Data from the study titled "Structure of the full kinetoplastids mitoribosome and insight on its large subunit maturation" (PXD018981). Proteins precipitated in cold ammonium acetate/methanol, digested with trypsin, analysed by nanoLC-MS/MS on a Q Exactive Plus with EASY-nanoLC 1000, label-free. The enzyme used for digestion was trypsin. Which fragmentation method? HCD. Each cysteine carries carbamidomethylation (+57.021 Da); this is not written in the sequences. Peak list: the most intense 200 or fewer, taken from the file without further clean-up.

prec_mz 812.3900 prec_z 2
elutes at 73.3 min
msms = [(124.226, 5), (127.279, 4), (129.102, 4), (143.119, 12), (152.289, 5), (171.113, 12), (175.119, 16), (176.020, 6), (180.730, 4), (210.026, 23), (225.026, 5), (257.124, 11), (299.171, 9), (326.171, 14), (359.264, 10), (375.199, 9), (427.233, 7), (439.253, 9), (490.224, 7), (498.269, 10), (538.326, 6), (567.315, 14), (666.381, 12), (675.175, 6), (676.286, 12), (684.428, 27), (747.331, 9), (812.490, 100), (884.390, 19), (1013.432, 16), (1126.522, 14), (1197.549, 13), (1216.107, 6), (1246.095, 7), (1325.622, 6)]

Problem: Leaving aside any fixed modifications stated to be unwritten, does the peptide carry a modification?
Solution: The answer is no.

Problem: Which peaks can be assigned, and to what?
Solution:
175.119 y1
375.199 y3
490.224 y4
676.286 y6
747.331 y7
884.390 y8
1013.432 y9
1126.522 y10
1197.549 y11
1325.622 y12
171.113 b2
299.171 b3
427.233 b4
498.269 b5
143.119 a2
257.124 QQ internal

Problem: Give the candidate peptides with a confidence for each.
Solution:
#1 AVQQALEHAADDAER - very strong, 99%

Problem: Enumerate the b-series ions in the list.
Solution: b2, b3, b4 and b5.